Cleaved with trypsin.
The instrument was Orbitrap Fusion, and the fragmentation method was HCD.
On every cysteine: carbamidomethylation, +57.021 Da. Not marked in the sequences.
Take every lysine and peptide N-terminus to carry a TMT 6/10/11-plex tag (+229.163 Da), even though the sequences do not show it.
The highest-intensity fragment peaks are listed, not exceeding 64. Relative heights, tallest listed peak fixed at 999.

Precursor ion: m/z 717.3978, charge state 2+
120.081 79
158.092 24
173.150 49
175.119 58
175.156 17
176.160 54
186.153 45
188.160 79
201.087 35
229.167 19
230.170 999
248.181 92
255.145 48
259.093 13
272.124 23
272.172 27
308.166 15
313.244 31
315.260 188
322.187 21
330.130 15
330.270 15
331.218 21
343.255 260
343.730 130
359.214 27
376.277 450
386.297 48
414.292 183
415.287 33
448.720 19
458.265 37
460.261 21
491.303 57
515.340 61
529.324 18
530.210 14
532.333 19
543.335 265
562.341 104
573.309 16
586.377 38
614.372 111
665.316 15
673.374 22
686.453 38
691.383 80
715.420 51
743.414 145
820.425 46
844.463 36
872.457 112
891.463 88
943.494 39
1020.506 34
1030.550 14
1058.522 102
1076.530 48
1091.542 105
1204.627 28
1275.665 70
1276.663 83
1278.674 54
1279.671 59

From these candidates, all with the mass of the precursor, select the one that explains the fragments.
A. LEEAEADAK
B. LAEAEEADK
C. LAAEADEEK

Candidate B: LAEAEEADK. Tally of matched b and y ions: 6 for A, 16 for B and 8 for C.

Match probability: 0.99
Ions assigned: 201.087: int AE, 230.170: tag ion, 259.093: int EE, 272.124: int AEA, 315.260: a1, 330.130: int EAE, 343.255: b1, 376.277: y1, 386.297: a2, 414.292: b2, 491.303: y2, 515.340: a3, 543.335: b3, 562.341: y3, 586.377: a4, 614.372: b4, 673.374: y4-H2O, 691.383: y4, 715.420: a5, 743.414: b5, 820.425: y5, 844.463: a6, 872.457: b6, 891.463: y6, 943.494: b7, 1020.506: y7, 1058.522: b8, 1091.542: y8